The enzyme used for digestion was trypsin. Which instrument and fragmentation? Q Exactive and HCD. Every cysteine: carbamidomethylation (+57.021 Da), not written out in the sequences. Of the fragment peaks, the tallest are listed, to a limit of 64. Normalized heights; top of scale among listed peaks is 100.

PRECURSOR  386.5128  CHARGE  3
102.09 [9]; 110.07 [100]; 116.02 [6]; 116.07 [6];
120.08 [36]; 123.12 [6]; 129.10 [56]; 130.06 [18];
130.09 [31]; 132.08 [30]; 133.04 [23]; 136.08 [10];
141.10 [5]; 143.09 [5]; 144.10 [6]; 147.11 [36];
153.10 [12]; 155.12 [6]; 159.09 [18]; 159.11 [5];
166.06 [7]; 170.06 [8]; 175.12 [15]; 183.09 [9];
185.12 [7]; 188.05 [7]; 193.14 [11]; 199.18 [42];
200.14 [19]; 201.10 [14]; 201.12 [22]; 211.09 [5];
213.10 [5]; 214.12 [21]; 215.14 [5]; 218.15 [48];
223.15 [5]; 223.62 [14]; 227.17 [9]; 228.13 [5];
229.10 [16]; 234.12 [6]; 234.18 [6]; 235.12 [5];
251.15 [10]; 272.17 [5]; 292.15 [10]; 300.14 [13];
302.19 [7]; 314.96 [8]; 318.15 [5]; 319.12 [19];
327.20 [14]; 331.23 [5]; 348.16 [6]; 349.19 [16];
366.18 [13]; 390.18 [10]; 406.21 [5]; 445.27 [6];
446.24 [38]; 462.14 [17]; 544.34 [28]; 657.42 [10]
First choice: CWDLHPMAK (very strong, 99%)
Modified residues: only the fixed ones | Chemical formula: C51H76N14O13S2 | Calculated mass: 1156.5158 Da | Precursor error: +0.7 ppm | Bond coverage: 7 of 8 | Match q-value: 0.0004 | Neutral mass: 1156.517 Da
What each peak is:
102.09 [9] "unassigned"; 110.07 [100] "imm(H)"; 116.02 [6] "unassigned"; 116.07 [6] "unassigned";
120.08 [36] "unassigned"; 123.12 [6] "unassigned"; 129.10 [56] "y1-H2O"; 130.06 [18] "unassigned";
130.09 [31] "y1-NH3"; 132.08 [30] "unassigned"; 133.04 [23] "a1"; 136.08 [10] "unassigned";
141.10 [5] "unassigned"; 143.09 [5] "unassigned"; 144.10 [6] "unassigned"; 147.11 [36] "y1";
153.10 [12] "unassigned"; 155.12 [6] "unassigned"; 159.09 [18] "imm(W)"; 159.11 [5] "unassigned";
166.06 [7] "unassigned"; 170.06 [8] "unassigned"; 175.12 [15] "unassigned"; 183.09 [9] "unassigned";
185.12 [7] "unassigned"; 188.05 [7] "unassigned"; 193.14 [11] "unassigned"; 199.18 [42] "unassigned";
200.14 [19] "y2-H2O"; 201.10 [14] "internal-PM-CO"; 201.12 [22] "y2-NH3"; 211.09 [5] "unassigned";
213.10 [5] "unassigned"; 214.12 [21] "unassigned"; 215.14 [5] "unassigned"; 218.15 [48] "y2";
223.15 [5] "internal-LH-CO"; 223.62 [14] "y4++"; 227.17 [9] "unassigned"; 228.13 [5] "unassigned";
229.10 [16] "internal-PM"; 234.12 [6] "unassigned"; 234.18 [6] "unassigned"; 235.12 [5] "internal-HP";
251.15 [10] "internal-LH"; 272.17 [5] "unassigned"; 292.15 [10] "y5++"; 300.14 [13] "internal-PMA";
302.19 [7] "unassigned"; 314.96 [8] "unassigned"; 318.15 [5] "unassigned"; 319.12 [19] "a2";
327.20 [14] "unassigned"; 331.23 [5] "unassigned"; 348.16 [6] "unassigned"; 349.19 [16] "y3";
366.18 [13] "internal-DLH"; 390.18 [10] "unassigned"; 406.21 [5] "y7++"; 445.27 [6] "unassigned";
446.24 [38] "y4"; 462.14 [17] "b3"; 544.34 [28] "unassigned"; 657.42 [10] "unassigned"